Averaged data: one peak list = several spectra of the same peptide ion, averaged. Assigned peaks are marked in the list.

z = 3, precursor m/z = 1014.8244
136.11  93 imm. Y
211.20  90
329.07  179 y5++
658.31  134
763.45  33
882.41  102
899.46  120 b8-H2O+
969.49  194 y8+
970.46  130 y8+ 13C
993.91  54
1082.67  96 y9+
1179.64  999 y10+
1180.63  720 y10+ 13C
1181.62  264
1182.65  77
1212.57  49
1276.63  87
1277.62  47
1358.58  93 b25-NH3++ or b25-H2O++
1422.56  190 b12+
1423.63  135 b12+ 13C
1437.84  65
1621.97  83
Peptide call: AVYHM[Oxidation]PTTENDM[Oxidation]PSGSIPLALQSLFYK (confidence 60%)

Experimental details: Origin (species): Zea mays. Precursors were fragmented using HCD. Fragment tolerance: 0.5 m/z.